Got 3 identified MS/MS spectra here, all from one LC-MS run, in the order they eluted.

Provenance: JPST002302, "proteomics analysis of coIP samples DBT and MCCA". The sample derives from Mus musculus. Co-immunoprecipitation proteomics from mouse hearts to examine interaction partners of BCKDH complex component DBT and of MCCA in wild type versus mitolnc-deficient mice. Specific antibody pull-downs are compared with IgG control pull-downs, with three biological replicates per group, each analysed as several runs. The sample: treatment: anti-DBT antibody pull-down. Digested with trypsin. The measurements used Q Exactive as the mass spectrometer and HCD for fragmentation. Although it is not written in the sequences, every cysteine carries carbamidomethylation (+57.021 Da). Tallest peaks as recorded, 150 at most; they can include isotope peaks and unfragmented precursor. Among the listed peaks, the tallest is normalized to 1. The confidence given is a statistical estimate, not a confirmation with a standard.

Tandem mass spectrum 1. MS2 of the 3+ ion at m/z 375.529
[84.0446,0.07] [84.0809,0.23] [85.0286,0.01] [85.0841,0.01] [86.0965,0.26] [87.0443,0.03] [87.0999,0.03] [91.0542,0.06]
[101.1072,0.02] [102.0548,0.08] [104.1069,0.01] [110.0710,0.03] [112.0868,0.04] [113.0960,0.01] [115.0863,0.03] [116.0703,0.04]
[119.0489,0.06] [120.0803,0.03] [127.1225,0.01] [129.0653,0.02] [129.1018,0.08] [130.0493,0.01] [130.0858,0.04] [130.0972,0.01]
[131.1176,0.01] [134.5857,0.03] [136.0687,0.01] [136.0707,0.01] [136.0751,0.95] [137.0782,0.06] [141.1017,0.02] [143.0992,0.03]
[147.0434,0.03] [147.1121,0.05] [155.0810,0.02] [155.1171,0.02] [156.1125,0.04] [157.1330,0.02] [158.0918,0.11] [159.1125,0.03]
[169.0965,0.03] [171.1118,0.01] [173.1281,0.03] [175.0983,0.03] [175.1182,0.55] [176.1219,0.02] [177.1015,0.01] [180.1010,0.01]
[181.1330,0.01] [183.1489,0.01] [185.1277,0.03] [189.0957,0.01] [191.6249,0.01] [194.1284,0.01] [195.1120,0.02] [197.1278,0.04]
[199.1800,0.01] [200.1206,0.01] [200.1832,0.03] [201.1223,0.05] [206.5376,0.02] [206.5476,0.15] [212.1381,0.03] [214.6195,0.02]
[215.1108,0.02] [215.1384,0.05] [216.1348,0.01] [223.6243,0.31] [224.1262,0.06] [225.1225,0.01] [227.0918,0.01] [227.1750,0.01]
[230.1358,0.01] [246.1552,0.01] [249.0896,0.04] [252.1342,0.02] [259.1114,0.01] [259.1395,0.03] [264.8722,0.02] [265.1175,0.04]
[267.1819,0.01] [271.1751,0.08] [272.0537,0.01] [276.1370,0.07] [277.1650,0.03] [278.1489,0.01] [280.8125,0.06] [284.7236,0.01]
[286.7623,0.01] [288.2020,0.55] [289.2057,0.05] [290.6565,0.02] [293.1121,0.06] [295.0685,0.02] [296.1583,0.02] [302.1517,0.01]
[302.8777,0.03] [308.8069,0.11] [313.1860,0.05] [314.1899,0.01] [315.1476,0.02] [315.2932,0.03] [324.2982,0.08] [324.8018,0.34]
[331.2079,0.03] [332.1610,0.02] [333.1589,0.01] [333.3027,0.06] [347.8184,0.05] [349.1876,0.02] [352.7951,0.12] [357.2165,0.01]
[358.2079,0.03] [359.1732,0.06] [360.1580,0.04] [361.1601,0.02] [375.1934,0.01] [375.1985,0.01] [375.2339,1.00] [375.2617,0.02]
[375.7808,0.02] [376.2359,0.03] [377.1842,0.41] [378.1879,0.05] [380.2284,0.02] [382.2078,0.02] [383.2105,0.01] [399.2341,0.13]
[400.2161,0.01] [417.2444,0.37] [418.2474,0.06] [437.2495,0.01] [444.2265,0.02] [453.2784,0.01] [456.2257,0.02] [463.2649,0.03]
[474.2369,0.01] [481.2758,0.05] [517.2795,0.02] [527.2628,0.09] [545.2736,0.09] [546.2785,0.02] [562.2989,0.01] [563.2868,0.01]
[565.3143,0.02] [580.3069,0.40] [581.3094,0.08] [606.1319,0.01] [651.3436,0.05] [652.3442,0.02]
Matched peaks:
175.1182  y1 +R
288.2020  y2 +I
417.2444  y3 +E
580.3069  y4 +Y
290.6565  y4(2+)
651.3436  y5 +A
276.1370  b2 +KM(+15.99)
377.1842  b3 +T
189.0957  b3(2+)
474.2369  b4 +P
545.2736  b5 +A
158.0918  y1-NH3
271.1751  y2-NH3
399.2341  y3-H2O
400.2161  y3-NH3
200.1206  y3-H2O(2+)
562.2989  y4-H2O
212.1381  b2-CH4SO
259.1114  b2-NH3
313.1860  b3-CH4SO
359.1732  b3-H2O
360.1580  b3-NH3
456.2257  b4-H2O
481.2758  b5-CH4SO
527.2628  b5-H2O
101.1072  a1
349.1876  a3
517.2795  a5
141.1017  int PA-CO
169.0965  int PA
249.0896  int M(+15.99)T
265.1175  int YE-CO
293.1121  int YE
332.1610  int PAY
84.0446  Imm-E-H2O
84.0809  Imm-K-NH3
86.0965  Imm-L/I
102.0548  Imm-E
112.0868  Imm-R-NH3
136.0751  Imm-Y
85.0841  Imm-K-NH3 M+1
87.0999  Imm-L/I M+1
137.0782  Imm-Y M+1
176.1219  y1 M+1
289.2057  y2 M+1
314.1899  b3-CH4SO M+1
361.1601  b3-NH3 M+1
378.1879  b3 M+1
418.2474  y3 M+1
546.2785  b5 M+1
581.3094  y4 M+1
652.3442  y5 M+1
First choice: KM(+15.99)TPAYEIR (confidence 0.99)
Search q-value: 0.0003
Protein match: ATP-dependent RNA helicase A (Dhx9, O70133)
Taxon: Mus musculus

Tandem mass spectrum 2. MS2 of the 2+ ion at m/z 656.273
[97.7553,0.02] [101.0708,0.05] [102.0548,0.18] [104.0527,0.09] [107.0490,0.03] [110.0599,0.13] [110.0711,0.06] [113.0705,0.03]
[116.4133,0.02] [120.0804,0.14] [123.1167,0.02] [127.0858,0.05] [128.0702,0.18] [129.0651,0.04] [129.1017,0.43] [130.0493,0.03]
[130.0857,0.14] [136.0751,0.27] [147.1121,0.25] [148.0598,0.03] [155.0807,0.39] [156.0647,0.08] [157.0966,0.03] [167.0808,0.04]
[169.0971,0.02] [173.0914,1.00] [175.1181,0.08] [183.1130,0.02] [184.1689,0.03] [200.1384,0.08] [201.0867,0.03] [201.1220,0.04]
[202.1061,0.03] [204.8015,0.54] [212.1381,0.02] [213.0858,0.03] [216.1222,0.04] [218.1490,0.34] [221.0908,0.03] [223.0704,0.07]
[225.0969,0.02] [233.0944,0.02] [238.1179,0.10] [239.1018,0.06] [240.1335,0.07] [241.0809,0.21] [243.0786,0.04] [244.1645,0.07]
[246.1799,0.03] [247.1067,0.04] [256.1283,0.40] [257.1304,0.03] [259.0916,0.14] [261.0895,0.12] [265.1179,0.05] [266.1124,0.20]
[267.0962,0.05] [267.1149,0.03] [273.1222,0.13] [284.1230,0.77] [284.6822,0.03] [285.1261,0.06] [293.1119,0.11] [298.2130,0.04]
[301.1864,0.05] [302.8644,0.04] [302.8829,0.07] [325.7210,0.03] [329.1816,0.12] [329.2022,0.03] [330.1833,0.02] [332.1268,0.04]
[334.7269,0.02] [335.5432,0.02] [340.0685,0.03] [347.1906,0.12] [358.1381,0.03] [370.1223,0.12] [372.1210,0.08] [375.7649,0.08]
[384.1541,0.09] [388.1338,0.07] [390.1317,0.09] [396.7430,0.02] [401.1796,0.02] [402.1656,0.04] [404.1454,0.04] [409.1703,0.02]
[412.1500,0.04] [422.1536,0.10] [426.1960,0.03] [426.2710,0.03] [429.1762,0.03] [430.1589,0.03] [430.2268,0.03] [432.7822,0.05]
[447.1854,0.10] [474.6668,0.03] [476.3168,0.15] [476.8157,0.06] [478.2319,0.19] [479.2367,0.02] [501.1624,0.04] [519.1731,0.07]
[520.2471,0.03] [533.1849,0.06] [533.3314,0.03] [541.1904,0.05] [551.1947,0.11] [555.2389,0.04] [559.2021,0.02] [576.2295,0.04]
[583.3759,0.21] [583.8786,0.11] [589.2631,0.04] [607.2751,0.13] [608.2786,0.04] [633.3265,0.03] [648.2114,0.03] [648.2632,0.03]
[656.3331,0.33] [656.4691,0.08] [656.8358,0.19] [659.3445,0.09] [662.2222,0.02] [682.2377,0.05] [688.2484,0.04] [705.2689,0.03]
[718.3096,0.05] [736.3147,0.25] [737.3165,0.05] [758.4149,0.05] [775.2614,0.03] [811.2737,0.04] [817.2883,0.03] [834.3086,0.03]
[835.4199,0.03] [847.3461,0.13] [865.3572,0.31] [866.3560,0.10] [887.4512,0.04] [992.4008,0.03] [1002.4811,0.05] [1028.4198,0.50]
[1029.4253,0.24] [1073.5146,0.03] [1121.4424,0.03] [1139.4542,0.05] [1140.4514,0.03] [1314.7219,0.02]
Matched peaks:
147.1121  y1 +K
218.1490  y2 +A
347.1906  y3 +E
241.0809  b2 +(-17.03)-QE
404.1454  b3 +Y
519.1731  b4 +D
648.2114  b5 +E
129.1017  y1-H2O
130.0857  y1-NH3
200.1384  y2-H2O
201.1220  y2-NH3
329.1816  y3-H2O
223.0704  b2-H2O
501.1624  b4-H2O
213.0858  a2
101.0708  Imm-Q
102.0548  Imm-E
104.0527  Imm-M
136.0751  Imm-Y
330.1833  y3-H2O M+1
First choice: (-17.03)-QEYDEM(+15.99)VAEAK (confidence 0.99)
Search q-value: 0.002
Protein match: TBC1 domain family member 12 (Tbc1d12, Q6A039)
Taxon: Mus musculus

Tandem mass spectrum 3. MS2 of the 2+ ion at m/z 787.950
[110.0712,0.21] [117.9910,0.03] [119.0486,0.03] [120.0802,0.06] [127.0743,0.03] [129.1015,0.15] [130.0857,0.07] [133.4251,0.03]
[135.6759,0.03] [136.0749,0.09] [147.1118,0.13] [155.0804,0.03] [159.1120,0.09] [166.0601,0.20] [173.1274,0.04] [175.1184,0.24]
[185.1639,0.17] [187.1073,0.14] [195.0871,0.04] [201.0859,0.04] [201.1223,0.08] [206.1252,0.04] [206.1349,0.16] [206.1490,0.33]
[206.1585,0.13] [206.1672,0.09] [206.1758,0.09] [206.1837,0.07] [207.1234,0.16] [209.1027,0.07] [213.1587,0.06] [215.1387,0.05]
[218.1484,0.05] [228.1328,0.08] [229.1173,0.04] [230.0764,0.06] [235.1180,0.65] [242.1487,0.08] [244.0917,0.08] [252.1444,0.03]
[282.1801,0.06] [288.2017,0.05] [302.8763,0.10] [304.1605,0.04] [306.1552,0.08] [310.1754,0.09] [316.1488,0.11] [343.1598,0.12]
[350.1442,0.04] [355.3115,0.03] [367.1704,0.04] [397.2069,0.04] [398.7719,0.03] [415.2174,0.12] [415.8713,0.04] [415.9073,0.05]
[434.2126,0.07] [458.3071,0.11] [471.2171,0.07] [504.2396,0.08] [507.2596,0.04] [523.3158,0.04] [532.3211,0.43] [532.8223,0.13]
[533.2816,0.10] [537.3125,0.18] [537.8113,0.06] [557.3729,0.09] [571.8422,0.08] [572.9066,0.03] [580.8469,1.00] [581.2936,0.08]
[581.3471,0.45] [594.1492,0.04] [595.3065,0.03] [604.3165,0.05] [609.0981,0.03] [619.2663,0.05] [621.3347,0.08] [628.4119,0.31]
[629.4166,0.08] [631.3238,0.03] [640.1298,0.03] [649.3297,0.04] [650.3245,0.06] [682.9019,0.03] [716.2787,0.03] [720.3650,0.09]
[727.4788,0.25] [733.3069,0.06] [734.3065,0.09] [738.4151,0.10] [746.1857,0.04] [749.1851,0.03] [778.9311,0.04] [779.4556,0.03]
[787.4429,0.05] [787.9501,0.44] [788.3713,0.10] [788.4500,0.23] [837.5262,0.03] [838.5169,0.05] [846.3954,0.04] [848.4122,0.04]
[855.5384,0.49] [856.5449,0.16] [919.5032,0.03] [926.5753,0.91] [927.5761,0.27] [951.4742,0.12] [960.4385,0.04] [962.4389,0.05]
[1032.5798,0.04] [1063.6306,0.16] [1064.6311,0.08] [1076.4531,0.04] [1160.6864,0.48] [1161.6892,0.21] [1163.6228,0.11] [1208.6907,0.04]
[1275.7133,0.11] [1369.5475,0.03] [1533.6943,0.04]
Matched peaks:
175.1184  y1 +R
288.2017  y2 +L
458.3071  y4 +GI
557.3729  y5 +V
628.4119  y6 +A
727.4788  y7 +V
855.5384  y8 +Q
926.5753  y9 +A
1063.6306  y10 +H
532.3211  y10(2+)
1160.6864  y11 +P
580.8469  y11(2+)
1275.7133  y12 +D
738.4151  y14(2+) +SL
187.1073  b2 +VS
415.2174  b4 +LD
649.3297  b6 +PH
720.3650  b7 +A
838.5169  y8-NH3
282.1801  b3-H2O
397.2069  b4-H2O
631.3238  b6-H2O
159.1120  a2
621.3347  a6
787.9501  precursor(2+)
173.1274  int SL-CO
201.1223  int SL
207.1234  int PH-CO
209.1027  int HA
228.1328  int QV
229.1173  int LD
235.1180  int PH
306.1552  int PHA
316.1488  int SLD
350.1442  int DPH
434.2126  int PHAQ
533.2816  int PHAQV
604.3165  int PHAQVA
110.0712  Imm-H
532.8223  y10(2+) M+1
581.3471  y11(2+) M+1
629.4166  y6 M+1
788.4500  precursor(2+) M+1
856.5449  y8 M+1
927.5761  y9 M+1
1064.6311  y10 M+1
1161.6892  y11 M+1
First choice: VSLDPHAQVAVGILR (confidence 0.99)
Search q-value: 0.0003
Protein match: Glycogen debranching enzyme (Agl, F8VPN4)
Taxon: Mus musculus